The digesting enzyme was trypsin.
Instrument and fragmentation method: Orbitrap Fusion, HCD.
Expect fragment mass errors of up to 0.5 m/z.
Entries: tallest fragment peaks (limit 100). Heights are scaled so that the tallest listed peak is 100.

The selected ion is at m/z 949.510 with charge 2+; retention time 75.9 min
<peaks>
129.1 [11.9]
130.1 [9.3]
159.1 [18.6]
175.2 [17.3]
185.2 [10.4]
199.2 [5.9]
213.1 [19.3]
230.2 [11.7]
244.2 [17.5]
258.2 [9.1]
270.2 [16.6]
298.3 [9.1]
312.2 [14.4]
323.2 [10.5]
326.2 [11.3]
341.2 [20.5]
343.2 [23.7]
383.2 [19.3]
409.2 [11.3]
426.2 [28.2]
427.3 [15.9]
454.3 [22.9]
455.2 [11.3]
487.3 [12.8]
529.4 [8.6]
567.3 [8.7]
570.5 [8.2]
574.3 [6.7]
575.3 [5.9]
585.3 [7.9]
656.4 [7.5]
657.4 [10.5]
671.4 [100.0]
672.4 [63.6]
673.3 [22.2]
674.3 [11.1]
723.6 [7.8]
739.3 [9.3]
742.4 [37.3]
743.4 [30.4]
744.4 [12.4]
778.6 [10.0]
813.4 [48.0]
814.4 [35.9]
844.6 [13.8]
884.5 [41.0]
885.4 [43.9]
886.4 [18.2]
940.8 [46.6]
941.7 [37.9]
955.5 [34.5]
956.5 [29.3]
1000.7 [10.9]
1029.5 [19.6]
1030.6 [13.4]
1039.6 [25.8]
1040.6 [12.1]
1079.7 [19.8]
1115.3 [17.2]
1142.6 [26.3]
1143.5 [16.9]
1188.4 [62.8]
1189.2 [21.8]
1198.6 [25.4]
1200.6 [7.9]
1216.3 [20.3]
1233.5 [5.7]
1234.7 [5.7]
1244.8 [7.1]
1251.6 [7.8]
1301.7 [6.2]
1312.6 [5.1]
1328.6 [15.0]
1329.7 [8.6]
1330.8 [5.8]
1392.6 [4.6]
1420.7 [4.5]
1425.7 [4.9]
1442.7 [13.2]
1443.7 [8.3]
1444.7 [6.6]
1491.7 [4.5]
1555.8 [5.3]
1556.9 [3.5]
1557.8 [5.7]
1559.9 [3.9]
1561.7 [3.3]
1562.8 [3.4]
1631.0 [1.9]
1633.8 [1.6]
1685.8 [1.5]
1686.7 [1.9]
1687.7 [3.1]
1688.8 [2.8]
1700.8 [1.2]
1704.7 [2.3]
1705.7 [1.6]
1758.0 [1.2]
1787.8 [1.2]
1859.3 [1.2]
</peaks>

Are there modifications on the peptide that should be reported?
Negative.

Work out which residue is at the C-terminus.
Arginine, written R.

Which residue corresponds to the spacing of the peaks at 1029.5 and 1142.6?
A residue mass of 113.1, that of leucine or isoleucine (L/I), matches the observed gap of 113.1.

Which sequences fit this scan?
#1 QDVLNWLNEEKIIQR | firm, 99%

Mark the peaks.
* 175.2 = y1
* 529.4 = y4
* 657.4 = y5
* 1029.5 = y8
* 1142.6 = y9
* 1328.6 = y10
* 1442.7 = y11
* 1555.8 = y12
* 778.6 = y12^2
* 885.4 = y14^2
* 244.2 = b2
* 343.2 = b3
* 570.5 = b5
* 1425.7 = y11-NH3
* 326.2 = b3-NH3
* 739.3 = b6-NH3
* 940.8 = precursor-H2O^2
* 159.1 = W immonium
* 1030.6 = y8 iso1
* 1143.5 = y9 iso1
* 1329.7 = y10 iso1
* 1443.7 = y11 iso1
* 1556.9 = y12 iso1